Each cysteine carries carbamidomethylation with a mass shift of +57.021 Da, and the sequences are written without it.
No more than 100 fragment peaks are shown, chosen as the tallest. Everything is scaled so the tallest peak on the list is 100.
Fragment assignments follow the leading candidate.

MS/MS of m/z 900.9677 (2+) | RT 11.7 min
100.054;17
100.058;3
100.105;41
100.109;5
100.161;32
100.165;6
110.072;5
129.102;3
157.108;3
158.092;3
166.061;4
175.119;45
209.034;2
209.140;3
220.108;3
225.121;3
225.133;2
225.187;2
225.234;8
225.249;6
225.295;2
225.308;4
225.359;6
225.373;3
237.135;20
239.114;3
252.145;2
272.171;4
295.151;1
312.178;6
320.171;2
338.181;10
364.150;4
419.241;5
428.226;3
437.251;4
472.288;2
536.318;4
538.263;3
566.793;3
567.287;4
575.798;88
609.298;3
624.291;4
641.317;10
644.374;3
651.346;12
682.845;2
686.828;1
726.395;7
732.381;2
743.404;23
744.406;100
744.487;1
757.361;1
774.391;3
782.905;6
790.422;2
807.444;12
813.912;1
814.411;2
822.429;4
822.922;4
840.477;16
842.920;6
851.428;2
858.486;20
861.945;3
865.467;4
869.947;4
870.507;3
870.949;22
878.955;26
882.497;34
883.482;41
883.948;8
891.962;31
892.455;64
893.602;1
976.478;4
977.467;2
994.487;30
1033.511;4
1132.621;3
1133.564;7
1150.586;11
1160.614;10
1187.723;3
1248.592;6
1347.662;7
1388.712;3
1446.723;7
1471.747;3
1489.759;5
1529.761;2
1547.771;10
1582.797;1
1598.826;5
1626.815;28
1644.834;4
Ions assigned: 110.072 -> H immonium; 157.108 -> y1-H2O; 158.092 -> y1-NH3; 175.119 -> y1; 209.140 -> a2; 237.135 -> b2; 239.114 -> int(HT); 295.151 -> y2-NH3; 312.178 -> y2; 320.171 -> b3-H2O; 338.181 -> b3; 419.241 -> b4-H2O; 437.251 -> b4; 536.318 -> b5; 566.793 -> y9-H2O^2+; 567.287 -> y9-NH3^2+; 575.798 -> y9^2+; 624.291 -> y5-NH3; 641.317 -> y5; 651.346 -> b6; 682.845 -> y11^2+; 732.381 -> y12^2+; 774.391 -> y13-NH3^2+; 782.905 -> y13^2+; 790.422 -> b7-NH3; 807.444 -> b7; 813.912 -> b14^2+; 814.411 -> b14^2+ isotope; 842.920 -> y14-NH3^2+; 851.428 -> y14^2+; 891.962 -> precursor-H2O^2+; 892.455 -> precursor-NH3^2+; 976.478 -> y8-H2O; 977.467 -> y8-NH3; 994.487 -> y8; 1132.621 -> a10; 1133.564 -> y9-NH3; 1150.586 -> y9; 1160.614 -> b10; 1248.592 -> y10-NH3; 1347.662 -> y11-NH3; 1388.712 -> b12; 1446.723 -> y12-NH3; 1471.747 -> b13-H2O; 1489.759 -> b13; 1547.771 -> y13-NH3; 1598.826 -> a14; 1626.815 -> b14
Sequence: VHTVVDRPQQPMTHR
Conf.: confident
Chemical formula: C76H125N27O22S | Theoretical neutral mass: 1799.9213 Da | Share of listed intensity explained: 50% | Bond coverage: 11 of 14 | Protein match: BAG family molecular chaperone regulator 3 (BAG3, O95817) | Precursor neutral mass: 1799.921 Da

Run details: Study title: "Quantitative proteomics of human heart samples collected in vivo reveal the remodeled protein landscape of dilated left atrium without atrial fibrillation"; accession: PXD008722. The sample originates from Homo sapiens. Digestion protease: trypsin. Mass spectrometer: Q Exactive. Fragmentation method: HCD.